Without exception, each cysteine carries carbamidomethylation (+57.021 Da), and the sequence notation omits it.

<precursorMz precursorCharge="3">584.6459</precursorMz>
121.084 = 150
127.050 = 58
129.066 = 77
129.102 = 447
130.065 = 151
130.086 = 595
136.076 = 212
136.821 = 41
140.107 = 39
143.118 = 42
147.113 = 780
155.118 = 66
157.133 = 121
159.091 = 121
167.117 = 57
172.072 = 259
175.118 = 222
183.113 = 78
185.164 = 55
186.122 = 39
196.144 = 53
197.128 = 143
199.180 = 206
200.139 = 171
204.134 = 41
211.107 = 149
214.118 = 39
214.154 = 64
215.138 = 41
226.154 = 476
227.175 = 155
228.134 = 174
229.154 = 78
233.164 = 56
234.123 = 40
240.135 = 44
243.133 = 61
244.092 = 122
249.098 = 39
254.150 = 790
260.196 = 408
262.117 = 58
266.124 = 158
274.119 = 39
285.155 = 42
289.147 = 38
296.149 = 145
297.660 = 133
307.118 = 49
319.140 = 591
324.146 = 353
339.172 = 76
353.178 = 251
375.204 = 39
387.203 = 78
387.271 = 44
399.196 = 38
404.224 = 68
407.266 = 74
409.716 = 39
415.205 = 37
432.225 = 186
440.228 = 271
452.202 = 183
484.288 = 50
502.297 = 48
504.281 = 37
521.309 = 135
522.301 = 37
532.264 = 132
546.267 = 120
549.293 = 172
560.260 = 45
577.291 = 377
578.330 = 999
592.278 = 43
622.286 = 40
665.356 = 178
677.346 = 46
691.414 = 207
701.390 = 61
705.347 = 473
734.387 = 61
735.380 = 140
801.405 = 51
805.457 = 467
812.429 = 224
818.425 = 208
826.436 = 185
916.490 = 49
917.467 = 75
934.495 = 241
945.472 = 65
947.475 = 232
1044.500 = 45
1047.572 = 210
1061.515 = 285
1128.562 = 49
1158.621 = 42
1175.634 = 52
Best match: (+26.02)-LNWHQLENIGNFIK
Match confidence: fairly confident
PTMs: an acetaldehyde adduct on the N-terminus
Intensity explained: 72%
Bond coverage: 13 of 13
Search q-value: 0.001
Neutral mass: 1750.916 Da
Order taken from the database: none
Ion assignments: 129.102 [y1-H2O], 130.086 [y1-NH3], 140.107 [b1], 147.113 [y1], 159.091 [Imm-W], 172.072 [int(GN)], 200.139 [int(NI-CO)], 204.134 [y3(2+)], 215.138 [int(LE-CO)], 226.154 [a2], 228.134 [int(NI)], 234.123 [int(NF-CO)], 243.133 [int(LE)], 244.092 [int(EN)], 254.150 [b2], 260.196 [y2], 262.117 [int(NF)], 266.124 [int(HQ)], 285.155 [int(NIG)], 289.147 [b4(2+)], 296.149 [int(WH-CO)], 319.140 [int(GNF)], 324.146 [int(WH)], 353.178 [b5(2+)], 375.204 [int(NFI)], 399.196 [int(NIGN)], 407.266 [y3], 409.716 [b6(2+)], 432.225 [int(IGNF)], 440.228 [b3], 452.202 [int(WHQ)], 504.281 [y4-NH3], 521.309 [y4], 549.293 [a4], 560.260 [b4-NH3], 577.291 [b4], 578.330 [y5], 691.414 [y6], 705.347 [b5], 801.405 [b6-NH3], 805.457 [y7], 818.425 [b6], 916.490 [y8-H2O], 917.467 [y8-NH3], 934.495 [y8], 947.475 [b7], 1044.500 [b8-NH3], 1047.572 [y9], 1061.515 [b8], 1158.621 [y10-NH3], 1175.634 [y10]

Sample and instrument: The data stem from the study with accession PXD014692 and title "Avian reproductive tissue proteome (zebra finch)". The sample is from Taeniopygia guttata. Peptides were produced with trypsin as the protease. Instrument: Q Exactive; fragmentation: HCD.